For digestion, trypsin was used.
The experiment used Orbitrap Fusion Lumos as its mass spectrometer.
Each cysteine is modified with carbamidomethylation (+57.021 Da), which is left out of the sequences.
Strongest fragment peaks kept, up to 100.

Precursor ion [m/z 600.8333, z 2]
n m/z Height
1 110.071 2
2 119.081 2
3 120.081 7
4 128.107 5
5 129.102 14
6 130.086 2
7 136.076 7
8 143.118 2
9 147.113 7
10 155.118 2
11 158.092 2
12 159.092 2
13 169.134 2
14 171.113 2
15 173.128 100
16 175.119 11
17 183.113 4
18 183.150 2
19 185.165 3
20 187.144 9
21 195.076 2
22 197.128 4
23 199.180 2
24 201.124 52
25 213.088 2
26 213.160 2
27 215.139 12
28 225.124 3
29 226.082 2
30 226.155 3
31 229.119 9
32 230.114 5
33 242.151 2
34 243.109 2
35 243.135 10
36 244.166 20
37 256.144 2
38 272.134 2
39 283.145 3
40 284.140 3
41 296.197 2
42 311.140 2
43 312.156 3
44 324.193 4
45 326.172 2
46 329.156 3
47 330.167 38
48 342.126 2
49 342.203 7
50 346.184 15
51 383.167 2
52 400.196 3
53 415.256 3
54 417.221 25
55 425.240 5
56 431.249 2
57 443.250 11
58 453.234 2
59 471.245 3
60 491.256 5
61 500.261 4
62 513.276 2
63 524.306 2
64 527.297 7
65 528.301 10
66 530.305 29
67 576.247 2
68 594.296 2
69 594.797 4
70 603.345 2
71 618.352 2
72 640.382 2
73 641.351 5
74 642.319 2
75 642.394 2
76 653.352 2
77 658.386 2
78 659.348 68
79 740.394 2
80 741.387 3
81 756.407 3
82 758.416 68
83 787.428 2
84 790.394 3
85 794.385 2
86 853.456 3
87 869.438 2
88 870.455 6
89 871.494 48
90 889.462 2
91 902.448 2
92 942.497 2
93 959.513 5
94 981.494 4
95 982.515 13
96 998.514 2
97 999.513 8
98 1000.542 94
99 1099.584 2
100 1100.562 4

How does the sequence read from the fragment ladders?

The precursor ion at m/z 600.8333 carries charge 2+, so its neutral mass is 1199.652 Da.

Beginning at water plus a proton (19.018), read the y ions from the C-terminus:
y1 175.119: +156.101 = R
y3 346.184: +171.065 = possibly G + N
y4 417.221: +71.037 = A
y5 530.305: +113.084 = L/I
y6 659.348: +129.043 = E
y7 758.416: +99.068 = V
y8 871.494: +113.078 = L/I
y9 1000.542: +129.048 = E
Delta mass, final y ion to intact peptide (MH+): 200.12 = possibly L/I + S, or T + V

Start at 1.007 (a proton) and follow the b series from the N-terminus:
b2 201.124: +200.117 = possibly L/I + S, or T + V
b3 330.167: +129.043 = E
b4 443.250: +113.083 = L/I

Result: <gap 200.117>ELVELA<gap 171.065>R, incomplete where a mass is shown. I and L are not distinguished.

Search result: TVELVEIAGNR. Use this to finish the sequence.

200.117: TV, 200.116 by calculation
171.065: GN, 171.064 by calculation
Total: 1199.651 Da calculated, 1199.652 Da from the precursor.

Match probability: 0.99
Peak labels: 175.12 is y1; 346.18 is y3; 417.22 is y4; 530.31 is y5; 659.35 is y6; 758.42 is y7; 871.49 is y8; 1000.54 is y9; 201.12 is b2; 330.17 is b3; 443.25 is b4; 158.09 is y1-NH3; 272.13 is y2-NH3; 329.16 is y3-NH3; 400.20 is y4-NH3; 513.28 is y5-NH3; 642.32 is y6-NH3; 741.39 is y7-NH3; 183.11 is b2-H2O; 312.16 is b3-H2O; 425.24 is b4-H2O; 524.31 is b5-H2O; 653.35 is b6-H2O; 173.13 is a2; 415.26 is a4; 185.17 is internal LV-CO; 213.16 is internal LV; 215.14 is internal EL-CO; 225.12 is internal EL-H2O; 229.12 is internal VE; 242.15 is internal IAG; 243.11 is internal AGN; 243.14 is internal EL; 324.19 is internal VEL-H2O; 342.20 is internal VEL; 471.25 is internal ELVE